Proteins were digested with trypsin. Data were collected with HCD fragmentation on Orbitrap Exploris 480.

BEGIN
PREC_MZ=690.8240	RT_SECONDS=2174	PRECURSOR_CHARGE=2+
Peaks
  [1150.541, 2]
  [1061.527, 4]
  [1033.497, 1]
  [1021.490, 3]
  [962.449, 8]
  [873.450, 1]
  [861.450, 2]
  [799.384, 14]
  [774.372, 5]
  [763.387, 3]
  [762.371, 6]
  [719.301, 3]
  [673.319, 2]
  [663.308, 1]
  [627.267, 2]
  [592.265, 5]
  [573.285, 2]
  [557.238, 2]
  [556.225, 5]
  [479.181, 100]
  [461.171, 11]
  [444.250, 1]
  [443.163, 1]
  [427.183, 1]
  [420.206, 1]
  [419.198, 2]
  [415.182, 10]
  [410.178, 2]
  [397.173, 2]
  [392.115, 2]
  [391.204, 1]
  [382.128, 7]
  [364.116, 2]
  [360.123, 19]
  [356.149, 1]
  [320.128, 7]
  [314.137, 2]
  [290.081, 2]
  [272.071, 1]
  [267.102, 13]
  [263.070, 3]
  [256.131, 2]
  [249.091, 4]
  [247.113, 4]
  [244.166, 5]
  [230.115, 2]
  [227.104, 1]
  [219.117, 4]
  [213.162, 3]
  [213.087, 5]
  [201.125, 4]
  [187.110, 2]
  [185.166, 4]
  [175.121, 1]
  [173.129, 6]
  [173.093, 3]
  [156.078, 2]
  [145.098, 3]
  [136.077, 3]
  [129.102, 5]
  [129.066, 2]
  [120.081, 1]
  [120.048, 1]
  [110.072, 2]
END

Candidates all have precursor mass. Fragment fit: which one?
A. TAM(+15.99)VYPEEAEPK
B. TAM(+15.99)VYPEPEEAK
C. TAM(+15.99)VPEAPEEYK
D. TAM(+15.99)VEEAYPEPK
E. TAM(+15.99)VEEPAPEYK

A: TAM(+15.99)VYPEEAEPK. How many b and y ions does each candidate match? 9 for A, 7 for B, 5 for C, 6 for D and 5 for E.

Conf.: secure
Assignments: 129.102 (y1-18) | 136.077 (imm(Y)) | 145.098 (a2) | 173.093 (b2) | 244.166 (y2) | 256.131 (b3-64) | 320.128 (b3) | 391.204 (a4) | 419.198 (b4) | 444.250 (y4) | 573.285 (y5) | 799.384 (y7) | 962.449 (y8) | 1061.527 (y9)